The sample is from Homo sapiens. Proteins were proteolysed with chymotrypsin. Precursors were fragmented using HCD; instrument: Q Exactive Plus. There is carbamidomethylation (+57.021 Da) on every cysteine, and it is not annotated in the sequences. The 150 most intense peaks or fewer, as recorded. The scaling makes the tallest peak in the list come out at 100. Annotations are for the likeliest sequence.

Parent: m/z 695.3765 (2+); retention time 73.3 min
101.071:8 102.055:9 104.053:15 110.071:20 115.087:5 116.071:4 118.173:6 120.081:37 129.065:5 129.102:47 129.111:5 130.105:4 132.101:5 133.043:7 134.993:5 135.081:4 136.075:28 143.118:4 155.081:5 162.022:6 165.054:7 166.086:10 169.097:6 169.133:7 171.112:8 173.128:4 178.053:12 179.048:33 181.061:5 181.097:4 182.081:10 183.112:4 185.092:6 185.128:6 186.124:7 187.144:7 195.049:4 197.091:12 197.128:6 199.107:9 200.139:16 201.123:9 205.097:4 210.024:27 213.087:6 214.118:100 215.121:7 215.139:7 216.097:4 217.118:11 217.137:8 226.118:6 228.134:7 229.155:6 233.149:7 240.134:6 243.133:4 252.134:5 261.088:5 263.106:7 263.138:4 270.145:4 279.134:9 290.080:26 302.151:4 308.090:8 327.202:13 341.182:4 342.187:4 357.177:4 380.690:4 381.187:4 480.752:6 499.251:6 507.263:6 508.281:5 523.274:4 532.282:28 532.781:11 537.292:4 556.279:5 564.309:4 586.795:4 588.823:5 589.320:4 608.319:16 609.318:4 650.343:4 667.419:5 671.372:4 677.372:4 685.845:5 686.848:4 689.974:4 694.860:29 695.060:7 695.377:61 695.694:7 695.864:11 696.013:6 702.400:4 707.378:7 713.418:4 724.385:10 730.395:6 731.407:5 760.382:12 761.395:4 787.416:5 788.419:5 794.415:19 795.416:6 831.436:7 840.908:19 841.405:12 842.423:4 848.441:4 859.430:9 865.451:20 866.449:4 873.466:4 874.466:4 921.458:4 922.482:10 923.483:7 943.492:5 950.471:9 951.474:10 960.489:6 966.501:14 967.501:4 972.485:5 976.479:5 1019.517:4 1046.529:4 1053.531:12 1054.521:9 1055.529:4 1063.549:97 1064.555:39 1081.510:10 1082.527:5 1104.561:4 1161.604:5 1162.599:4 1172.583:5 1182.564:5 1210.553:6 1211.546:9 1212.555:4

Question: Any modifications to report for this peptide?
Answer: No, none to report.

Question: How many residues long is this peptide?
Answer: Length: 13 residues.

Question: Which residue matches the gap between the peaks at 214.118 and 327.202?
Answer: For a gap of 113.084, the match is leucine or isoleucine (L/I), with residue mass 113.084.

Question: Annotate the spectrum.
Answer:
immonium Q: 101.071
immonium F: 120.081
y1: 166.086
a2: 186.124
b2-NH3: 197.091
b2: 214.118
b2 iso1: 215.121
int(PTA-H2O): 252.134
int(PTA): 270.145
b3: 327.202
int(GRQ): 342.187
int(PTAS): 357.177
y4: 507.263
b5-NH3: 508.281
y10-H2O^2+: 523.274
y10^2+: 532.282
y10^2+ iso1: 532.781
y11^2+: 588.823
y11^2+ iso1: 589.320
y5: 608.319
y5 iso1: 609.318
p^2+: 695.377
y6: 707.378
y7: 794.415
y7 iso1: 795.416
y8: 865.451
y8 iso1: 866.449
y9: 966.501
y9 iso1: 967.501
y10-NH3: 1046.529
y10: 1063.549
y10 iso1: 1064.555

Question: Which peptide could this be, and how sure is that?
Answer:
1. VNIPTASVTGRQF, probability 0.99

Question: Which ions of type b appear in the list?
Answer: b2 and b3.

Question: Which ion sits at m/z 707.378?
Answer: m/z 707.378 = y6; the last 6 residues (VTGRQF), charge 1+.

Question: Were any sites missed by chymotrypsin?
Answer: None present.

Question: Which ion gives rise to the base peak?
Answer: m/z 214.118 is due to b2, that is, the first 2 residues (VN), charge 1+.